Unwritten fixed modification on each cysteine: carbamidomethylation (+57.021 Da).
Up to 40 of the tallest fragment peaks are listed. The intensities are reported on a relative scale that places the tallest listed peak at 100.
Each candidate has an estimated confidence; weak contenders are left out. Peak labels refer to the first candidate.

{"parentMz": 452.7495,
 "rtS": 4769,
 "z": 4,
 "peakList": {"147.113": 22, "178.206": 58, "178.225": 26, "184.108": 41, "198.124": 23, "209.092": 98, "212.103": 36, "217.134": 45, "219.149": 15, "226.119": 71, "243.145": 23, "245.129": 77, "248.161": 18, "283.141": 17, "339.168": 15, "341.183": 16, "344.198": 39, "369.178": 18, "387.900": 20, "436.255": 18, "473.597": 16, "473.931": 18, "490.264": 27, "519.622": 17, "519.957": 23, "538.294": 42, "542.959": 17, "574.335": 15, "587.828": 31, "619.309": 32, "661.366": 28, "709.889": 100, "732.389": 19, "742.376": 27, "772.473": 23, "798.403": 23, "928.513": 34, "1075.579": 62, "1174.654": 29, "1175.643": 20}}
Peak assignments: y1 147.113 | y4-NH3++ 245.129 | b9++ 538.294 | b10++ 587.828 | b7-NH3 798.403 | b8 928.513 | b9 1075.579 | b10 1174.654
Assignment: EEVLTSRLFVQCKAK [fairly high]
Chemical formula: C79H134N22O24S | Calculated mass: 1806.9662 Da | Precursor error: +1.5 ppm | Protein: NFATC2-interacting protein (NFATC2IP, F7F810) | Species: Macaca mulatta | Stretches of unproven order: E1-L8, Q11-A14

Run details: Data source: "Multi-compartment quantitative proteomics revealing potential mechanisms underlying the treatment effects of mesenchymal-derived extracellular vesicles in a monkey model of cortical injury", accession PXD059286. The sample was obtained from Macaca mulatta. Sample details: material: depleted plasma; health: cortical injury of primary motor cortex; time: 14 days after injury (before second infusion). Protease: trypsin. These are HCD spectra acquired on Orbitrap Fusion Lumos.